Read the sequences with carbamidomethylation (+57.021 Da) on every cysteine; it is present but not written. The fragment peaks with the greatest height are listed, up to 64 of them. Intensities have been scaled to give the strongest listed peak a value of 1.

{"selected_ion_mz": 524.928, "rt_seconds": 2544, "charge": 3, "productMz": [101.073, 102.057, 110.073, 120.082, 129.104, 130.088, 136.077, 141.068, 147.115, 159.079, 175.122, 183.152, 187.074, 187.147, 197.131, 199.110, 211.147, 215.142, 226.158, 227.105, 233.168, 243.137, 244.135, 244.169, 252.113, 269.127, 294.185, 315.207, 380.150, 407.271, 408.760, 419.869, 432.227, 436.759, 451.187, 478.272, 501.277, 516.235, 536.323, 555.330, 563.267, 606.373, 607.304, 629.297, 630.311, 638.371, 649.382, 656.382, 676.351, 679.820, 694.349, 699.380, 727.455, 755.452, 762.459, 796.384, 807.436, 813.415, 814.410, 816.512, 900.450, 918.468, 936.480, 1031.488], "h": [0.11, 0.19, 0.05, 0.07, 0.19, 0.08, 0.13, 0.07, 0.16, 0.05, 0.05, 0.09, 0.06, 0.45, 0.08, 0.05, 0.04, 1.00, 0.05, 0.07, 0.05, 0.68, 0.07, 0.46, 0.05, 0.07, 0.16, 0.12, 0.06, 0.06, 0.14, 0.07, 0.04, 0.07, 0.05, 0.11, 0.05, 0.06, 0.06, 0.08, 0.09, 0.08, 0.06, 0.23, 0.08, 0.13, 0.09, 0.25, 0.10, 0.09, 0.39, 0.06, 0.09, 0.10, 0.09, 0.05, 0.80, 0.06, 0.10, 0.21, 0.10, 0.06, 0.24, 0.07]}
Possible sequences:
  TLTPEMSHLMQER	99%
Modifications: none
Chemical formula: C65H109N19O22S2
Calculated monoisotopic mass: 1571.7436 Da
Explained intensity: 31%
Bonds covered: 9 of 12
Source protein: N-acetyldiaminopimelate deacetylase (CKN69_12905, A0A7Z8CWR7)
Residues whose order the peaks leave open: T1-L2, P4-E5, Q11-E12
Assigned peaks:
* 101.073 = Imm-Q
* 102.057 = Imm-E
* 110.073 = Imm-H
* 175.122 = y1
* 187.147 = a2
* 197.131 = b2-H2O
* 215.142 = b2
* 419.869 = y10+++
* 432.227 = y3
* 563.267 = y4
* 629.297 = y10++
* 676.351 = y5
* 679.820 = y11++
* 796.384 = y6-NH3
* 813.415 = y6
* 900.450 = y7
* 1031.488 = y8
Looks chimeric with: LELSEYAPK (2+), giving y1 147.115, b2 243.137, y2 244.169, y3 315.207, y4 478.272, y6 694.349, y7 807.436, y8 936.480

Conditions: Recorded for this sample: material: bacterial cells; medium: meat simulation medium; time: exponential growth phase. Proteolytic enzyme: trypsin. Instrument: Q Exactive HF-X; fragmentation: HCD.